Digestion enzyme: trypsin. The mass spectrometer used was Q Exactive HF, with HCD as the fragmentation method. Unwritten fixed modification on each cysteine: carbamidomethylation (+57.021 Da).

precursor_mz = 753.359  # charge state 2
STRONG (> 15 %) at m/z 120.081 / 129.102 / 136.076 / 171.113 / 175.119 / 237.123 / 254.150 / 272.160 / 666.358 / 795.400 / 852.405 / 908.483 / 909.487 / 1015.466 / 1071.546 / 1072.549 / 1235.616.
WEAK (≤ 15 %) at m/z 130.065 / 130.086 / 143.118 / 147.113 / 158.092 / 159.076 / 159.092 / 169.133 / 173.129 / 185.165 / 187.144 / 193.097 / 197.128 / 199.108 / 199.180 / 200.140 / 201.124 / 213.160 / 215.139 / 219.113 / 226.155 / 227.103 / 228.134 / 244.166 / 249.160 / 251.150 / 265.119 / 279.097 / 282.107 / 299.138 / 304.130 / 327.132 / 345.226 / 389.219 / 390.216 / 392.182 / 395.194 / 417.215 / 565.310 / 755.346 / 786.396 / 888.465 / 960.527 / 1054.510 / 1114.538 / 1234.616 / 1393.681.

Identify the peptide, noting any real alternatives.
YDLVYPYAVSCR
ID confidence: 0.99

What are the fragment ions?
136.076 imm Y | 158.092 y1-NH3 | 175.119 y1 | 279.097 b2 | 392.182 b3 | 755.346 y6 | 852.405 y7 | 1015.466 y8 | 1114.538 y9

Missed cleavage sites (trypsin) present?
Missed cleavages: none.

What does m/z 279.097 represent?
The ion observed at m/z 279.097 is b2. It represents the first 2 residues (YD), charge 1+.